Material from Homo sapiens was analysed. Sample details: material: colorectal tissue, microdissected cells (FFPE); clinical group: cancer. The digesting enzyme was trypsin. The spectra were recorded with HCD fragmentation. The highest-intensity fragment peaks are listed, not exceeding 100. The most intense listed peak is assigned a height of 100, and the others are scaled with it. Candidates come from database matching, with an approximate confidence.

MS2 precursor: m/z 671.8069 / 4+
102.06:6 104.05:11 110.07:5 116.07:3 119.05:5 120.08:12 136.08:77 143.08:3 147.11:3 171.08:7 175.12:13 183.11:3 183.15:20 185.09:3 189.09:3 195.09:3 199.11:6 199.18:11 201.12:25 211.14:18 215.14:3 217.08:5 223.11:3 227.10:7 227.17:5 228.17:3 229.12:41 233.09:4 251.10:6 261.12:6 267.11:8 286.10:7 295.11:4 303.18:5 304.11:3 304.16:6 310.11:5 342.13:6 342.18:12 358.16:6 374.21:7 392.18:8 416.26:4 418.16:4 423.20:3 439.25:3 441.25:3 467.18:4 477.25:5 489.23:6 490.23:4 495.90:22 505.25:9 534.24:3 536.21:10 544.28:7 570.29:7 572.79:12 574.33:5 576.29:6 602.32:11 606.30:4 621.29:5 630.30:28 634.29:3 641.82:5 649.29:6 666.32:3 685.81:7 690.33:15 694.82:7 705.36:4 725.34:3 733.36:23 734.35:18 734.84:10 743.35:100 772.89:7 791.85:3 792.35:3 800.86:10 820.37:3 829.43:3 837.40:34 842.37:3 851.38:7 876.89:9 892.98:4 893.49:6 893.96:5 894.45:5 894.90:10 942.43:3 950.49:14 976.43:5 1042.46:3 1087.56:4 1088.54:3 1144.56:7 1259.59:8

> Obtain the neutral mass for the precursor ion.
By the relation M = (m/z − 1.00728) × 4, M is 2683.198 Da.

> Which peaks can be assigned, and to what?
175.12	y1
303.18	y2
416.26	y3
576.29	y4
690.33	y5
837.40	y6
950.49	y7
544.28	y8^2+
1144.56	y9
572.79	y9^2+
1259.59	y10
630.30	y10^2+
694.82	y11^2+
743.35	y12^2+
495.90	y12^3+
800.86	y13^2+
851.38	y14^2+
894.90	y15^2+
976.43	y16^2+
229.12	b2
392.18	b3
489.23	b4
602.32	b5
733.36	b6
820.37	y6-NH3
685.81	y11-H2O^2+
734.35	y12-H2O^2+
734.84	y12-NH3^2+
791.85	y13-H2O^2+
792.35	y13-NH3^2+
842.37	y14-H2O^2+
201.12	a2
705.36	a6
171.08	int ST-H2O
183.15	int PI-CO
189.09	int ST
195.09	int GH
199.11	int PE-CO
211.14	int PI
217.08	int TD
223.11	int YS-CO
227.10	int PE
233.09	int YS-H2O
251.10	int YS
261.12	int YP
267.11	int MY-CO
286.10	int STD-H2O
295.11	int MY
304.11	int STD
310.11	int N[Deamidated]GH
342.13	int DPE
342.18	int PIM
374.21	int YPI
423.20	int N[Deamidated]GHI
467.18	int YSTD
505.25	int YPIM
536.21	int PEN[Deamidated]GH
649.29	int PEN[Deamidated]GHI
102.06	immonium E
104.05	immonium M
110.07	immonium H
120.08	immonium F
136.08	immonium Y

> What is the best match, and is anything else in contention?
VEYPIMYSTDPEN[Deamidated]GHIFNC[Carbamidomethyl]IQR
Match probability: 0.99
Not ruled out: -